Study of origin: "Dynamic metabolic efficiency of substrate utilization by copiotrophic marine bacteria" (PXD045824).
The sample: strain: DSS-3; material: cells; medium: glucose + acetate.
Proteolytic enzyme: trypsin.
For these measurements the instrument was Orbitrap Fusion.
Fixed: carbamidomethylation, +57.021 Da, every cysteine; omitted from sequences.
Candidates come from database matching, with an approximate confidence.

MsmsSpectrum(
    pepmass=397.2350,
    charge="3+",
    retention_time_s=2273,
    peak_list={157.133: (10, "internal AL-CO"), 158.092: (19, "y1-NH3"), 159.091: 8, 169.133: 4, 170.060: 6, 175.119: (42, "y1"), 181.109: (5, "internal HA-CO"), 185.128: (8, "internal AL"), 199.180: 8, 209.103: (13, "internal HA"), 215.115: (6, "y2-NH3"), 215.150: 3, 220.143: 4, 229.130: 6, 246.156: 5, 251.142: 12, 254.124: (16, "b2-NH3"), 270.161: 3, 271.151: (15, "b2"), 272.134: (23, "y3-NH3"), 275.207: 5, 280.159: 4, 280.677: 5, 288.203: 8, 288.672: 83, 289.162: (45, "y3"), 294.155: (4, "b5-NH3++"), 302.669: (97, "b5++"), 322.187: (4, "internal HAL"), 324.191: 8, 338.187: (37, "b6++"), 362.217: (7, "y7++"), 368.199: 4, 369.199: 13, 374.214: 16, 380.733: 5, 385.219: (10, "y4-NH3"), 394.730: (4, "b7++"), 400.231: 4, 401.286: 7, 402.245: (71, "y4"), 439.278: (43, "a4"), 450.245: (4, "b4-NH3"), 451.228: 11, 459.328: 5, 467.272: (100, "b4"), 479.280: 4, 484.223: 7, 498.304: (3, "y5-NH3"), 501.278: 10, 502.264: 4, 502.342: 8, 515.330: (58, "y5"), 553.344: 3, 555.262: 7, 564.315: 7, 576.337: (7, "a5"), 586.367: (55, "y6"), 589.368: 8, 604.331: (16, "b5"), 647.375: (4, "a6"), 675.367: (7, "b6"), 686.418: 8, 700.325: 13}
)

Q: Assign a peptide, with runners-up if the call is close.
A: NRPVHALIGGR
Probability correct: 0.99
Other candidates: none found
Likely also present: TKRDPSTLIR (3+, m/z 396.23): y2 288.20, y3 401.29, b4 501.28, y5 589.37, y6 686.42